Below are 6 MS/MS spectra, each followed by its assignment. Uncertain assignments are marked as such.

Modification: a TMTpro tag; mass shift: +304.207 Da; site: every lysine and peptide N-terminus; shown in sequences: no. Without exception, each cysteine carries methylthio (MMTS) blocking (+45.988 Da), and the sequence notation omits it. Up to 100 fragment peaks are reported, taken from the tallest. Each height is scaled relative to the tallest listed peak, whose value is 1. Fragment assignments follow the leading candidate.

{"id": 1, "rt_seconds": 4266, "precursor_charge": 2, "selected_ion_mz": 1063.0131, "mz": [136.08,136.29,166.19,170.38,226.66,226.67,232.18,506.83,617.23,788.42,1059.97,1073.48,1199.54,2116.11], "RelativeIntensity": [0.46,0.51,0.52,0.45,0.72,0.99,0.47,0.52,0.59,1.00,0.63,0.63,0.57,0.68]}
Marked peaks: none
Proposed sequence: no reliable match

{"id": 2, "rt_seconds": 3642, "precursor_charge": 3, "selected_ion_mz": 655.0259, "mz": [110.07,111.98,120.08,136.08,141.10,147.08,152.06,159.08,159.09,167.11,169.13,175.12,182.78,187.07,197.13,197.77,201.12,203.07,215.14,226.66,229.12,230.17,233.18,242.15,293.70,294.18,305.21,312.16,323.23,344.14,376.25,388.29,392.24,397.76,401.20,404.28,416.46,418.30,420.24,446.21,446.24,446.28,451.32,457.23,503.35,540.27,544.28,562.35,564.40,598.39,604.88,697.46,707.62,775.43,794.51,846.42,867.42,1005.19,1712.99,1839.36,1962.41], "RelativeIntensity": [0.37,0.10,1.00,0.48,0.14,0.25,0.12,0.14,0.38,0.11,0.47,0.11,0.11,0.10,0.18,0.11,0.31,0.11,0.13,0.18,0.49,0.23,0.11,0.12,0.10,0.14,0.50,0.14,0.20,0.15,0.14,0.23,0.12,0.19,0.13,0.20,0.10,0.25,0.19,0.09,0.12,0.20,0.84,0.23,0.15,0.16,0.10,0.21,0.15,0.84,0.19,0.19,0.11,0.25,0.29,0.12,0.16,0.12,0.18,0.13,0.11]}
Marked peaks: none
Proposed sequence: unidentified

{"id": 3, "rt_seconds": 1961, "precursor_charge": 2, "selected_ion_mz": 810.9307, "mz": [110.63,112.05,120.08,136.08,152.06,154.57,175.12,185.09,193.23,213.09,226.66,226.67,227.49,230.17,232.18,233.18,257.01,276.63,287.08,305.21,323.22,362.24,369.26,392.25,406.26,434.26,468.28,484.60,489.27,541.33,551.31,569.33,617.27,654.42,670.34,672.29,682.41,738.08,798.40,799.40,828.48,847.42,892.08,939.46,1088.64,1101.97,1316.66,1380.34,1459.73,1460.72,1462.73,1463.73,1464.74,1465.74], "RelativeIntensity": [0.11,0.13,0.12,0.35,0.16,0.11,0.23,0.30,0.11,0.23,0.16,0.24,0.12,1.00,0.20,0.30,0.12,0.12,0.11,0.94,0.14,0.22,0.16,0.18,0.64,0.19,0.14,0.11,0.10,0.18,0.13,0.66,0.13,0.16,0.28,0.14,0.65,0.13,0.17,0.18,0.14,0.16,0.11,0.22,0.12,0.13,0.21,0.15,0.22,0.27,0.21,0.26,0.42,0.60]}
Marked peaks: none
Proposed sequence: unknown

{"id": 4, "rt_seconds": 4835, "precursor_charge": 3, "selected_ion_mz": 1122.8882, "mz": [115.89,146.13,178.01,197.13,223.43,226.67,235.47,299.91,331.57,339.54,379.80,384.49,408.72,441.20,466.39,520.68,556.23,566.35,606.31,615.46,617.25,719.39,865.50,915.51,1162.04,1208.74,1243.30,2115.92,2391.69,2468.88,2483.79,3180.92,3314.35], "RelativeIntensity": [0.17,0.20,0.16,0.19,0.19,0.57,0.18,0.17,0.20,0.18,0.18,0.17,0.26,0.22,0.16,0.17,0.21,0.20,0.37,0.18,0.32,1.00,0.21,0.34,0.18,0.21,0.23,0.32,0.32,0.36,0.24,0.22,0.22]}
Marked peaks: 865.50 = y5 | 606.31 = b3 | 719.39 = b4 | 915.51 = b6 | 441.20 = internal PVED | 556.23 = internal PVEDD
Proposed sequence: DGELPVEDDIDLSDVELDDLGKDEL
Probability: 0.60
Also possible: anything else (confidence 0.40)

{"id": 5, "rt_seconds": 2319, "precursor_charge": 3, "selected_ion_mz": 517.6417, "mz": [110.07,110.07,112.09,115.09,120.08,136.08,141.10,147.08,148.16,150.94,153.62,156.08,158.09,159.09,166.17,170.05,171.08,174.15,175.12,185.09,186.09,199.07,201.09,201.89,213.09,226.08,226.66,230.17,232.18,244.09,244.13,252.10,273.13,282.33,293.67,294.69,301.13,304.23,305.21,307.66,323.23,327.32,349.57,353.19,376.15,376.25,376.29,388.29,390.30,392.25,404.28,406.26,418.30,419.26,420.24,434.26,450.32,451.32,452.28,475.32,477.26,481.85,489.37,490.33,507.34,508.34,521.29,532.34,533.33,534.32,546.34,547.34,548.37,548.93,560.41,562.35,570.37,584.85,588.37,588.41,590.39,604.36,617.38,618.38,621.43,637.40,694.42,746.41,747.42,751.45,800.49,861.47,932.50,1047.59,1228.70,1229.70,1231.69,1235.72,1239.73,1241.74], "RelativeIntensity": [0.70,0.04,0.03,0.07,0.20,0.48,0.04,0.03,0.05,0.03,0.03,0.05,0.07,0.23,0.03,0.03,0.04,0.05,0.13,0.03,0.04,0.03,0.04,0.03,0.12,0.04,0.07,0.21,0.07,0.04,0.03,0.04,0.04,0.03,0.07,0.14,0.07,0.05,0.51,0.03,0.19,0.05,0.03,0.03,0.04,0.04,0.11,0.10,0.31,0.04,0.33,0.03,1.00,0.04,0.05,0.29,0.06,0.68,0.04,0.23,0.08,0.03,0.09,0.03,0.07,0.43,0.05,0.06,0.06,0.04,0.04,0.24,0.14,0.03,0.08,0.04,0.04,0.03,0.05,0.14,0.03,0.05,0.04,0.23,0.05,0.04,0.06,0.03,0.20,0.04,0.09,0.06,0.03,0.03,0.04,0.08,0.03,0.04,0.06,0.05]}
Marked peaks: 451.32 = y1 | 294.69 = y2^2 | 751.45 = y3 | 418.30 = b1 | 475.32 = b2 | 588.41 = b3 | 800.49 = b5 | 570.37 = y2-18 | 390.30 = a1 | 560.41 = a3 | 376.15 = internal PDY | 110.07 = Imm-H | 136.08 = Imm-Y | 305.21 = whole tag
Proposed sequence: LGLPDYHK
Probability: 0.75
Also possible: anything else (confidence 0.25)

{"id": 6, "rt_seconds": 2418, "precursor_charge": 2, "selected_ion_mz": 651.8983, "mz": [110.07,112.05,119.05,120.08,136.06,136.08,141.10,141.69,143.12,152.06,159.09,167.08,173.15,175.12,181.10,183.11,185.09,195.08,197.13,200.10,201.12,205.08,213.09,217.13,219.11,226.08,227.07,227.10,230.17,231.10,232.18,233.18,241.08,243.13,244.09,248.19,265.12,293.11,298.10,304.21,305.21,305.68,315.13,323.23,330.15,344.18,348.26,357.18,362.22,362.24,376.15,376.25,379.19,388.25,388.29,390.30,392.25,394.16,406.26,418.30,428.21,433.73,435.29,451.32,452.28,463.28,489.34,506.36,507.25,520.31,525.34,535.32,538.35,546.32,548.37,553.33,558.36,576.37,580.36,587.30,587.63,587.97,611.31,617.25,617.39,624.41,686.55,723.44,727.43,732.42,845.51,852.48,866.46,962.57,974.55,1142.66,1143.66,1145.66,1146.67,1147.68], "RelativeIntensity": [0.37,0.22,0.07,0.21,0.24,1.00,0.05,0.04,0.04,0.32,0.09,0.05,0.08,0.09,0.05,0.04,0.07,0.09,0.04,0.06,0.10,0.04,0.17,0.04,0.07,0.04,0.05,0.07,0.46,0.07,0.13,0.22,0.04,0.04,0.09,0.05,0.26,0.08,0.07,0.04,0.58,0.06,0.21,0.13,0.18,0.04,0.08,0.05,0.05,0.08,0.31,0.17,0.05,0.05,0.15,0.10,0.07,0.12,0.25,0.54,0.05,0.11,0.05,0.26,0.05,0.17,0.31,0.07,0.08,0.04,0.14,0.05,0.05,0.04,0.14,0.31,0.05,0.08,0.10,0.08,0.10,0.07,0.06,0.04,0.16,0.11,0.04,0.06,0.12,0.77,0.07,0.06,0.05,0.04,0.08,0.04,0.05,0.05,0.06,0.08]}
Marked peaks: none
Proposed sequence: unidentified

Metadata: This one is from Homo sapiens. Sample details: strain: LNCaP; material: nuclear lysate. Cleavage enzyme: trypsin. The measurements used Orbitrap Exploris 480 as the mass spectrometer and HCD for fragmentation.